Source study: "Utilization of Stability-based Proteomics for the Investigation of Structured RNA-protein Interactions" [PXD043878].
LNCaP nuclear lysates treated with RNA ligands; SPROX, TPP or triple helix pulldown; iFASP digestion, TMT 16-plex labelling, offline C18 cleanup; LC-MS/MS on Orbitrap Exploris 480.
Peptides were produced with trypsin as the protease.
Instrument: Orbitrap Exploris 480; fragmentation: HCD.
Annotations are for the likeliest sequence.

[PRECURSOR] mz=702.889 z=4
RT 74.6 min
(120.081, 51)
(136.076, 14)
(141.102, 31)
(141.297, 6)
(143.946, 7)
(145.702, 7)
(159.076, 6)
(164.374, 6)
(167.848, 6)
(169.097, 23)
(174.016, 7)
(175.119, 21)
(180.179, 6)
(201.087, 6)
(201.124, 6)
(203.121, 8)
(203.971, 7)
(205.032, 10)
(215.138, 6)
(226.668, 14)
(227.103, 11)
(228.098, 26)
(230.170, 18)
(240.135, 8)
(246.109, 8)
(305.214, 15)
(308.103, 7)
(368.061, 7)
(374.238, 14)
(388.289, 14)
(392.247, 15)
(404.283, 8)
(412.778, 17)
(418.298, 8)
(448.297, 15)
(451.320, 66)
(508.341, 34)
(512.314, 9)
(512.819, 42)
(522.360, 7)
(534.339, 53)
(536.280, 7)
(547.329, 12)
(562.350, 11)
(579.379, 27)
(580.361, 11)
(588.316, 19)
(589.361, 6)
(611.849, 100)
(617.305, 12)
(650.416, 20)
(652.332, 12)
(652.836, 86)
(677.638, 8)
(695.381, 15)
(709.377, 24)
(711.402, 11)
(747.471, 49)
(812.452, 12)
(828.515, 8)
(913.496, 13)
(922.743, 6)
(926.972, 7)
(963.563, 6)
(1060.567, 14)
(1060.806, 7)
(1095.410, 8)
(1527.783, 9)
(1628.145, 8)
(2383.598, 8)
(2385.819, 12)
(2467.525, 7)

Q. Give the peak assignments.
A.
451.320: y1 +K(+304.21)
508.341: y2 +G
579.379: y3 +A
650.416: y4 +A
747.471: y5 +P
374.238: y5++
392.247: b1 +(+304.21)-S
412.778: b2++ +K(+304.21)
448.297: b3++ +A
512.819: b4++ +E
588.316: b5++ +C(+47.98)
652.836: b6++ +E
709.377: b7++ +I
562.350: y3-NH3
240.135: internal-PAA
305.214: tag ion

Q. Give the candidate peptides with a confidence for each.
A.
#1 (+304.21)-SK(+304.21)AEC(+47.98)EILMMVGLPAAGK(+304.21): fairly high

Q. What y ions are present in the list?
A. y1, y2, y3, y4 and y5.